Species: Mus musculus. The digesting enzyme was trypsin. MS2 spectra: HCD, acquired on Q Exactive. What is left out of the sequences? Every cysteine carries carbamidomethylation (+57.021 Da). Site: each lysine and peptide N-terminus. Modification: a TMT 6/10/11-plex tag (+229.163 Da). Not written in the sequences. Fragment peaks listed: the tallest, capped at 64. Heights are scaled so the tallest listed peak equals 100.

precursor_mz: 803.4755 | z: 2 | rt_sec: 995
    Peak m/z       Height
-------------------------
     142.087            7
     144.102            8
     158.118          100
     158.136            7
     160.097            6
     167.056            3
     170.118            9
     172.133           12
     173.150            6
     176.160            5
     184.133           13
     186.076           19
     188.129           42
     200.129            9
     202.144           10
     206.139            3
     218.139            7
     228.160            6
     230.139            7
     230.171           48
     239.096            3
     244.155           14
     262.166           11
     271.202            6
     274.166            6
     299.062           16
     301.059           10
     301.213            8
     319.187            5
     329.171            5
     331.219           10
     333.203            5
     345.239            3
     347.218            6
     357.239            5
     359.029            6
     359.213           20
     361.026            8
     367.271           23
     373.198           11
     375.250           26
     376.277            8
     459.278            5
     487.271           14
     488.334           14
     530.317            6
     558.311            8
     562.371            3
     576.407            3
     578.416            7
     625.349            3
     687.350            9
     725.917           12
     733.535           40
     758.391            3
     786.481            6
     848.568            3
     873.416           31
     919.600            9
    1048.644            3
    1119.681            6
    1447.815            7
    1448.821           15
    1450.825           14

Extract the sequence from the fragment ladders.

Given a precursor m/z of 803.4755 and a charge of 2+, the neutral mass equals 1604.936 Da.

y fragments, read from the C-terminus, starting with one water and one proton (19.018):
y1 376.277: +357.259 = K(+229.16)
y2 733.535: +357.258 = K(+229.16)
y3 848.568: +115.033 = D
y4 919.600: +71.032 = A
y5 1048.644: +129.044 = E
y6 1119.681: +71.037 = A
Last y ion to MH+: 486.26 = a gap, perhaps A + W, or C(+57.02) + P, or E + Q, after taking off the terminal +229.16

b ladder (N-terminus first), start = proton (1.007):
b1 359.213: +358.206 = E with the terminal +229.16
b2 487.271: +128.058 = Q
b3 558.311: +71.040 = A
b4 687.350: +129.039 = E
b5 758.391: +71.041 = A
b6 873.416: +115.025 = D
(MH+ - H2O) less the final b ion: 714.52 = possibly K(+229.16) + K(+229.16)

Calculated mass 1604.934 Da; matched peptide EQAEADKK.

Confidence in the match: very strong, 99%
Peak annotations: 230.171 = tag ion, 331.219 = a1, 359.213 = b1, 376.277 = y1, 459.278 = a2, 487.271 = b2, 530.317 = a3, 558.311 = b3, 687.350 = b4, 733.535 = y2, 758.391 = b5, 848.568 = y3, 873.416 = b6, 919.600 = y4, 1048.644 = y5, 1119.681 = y6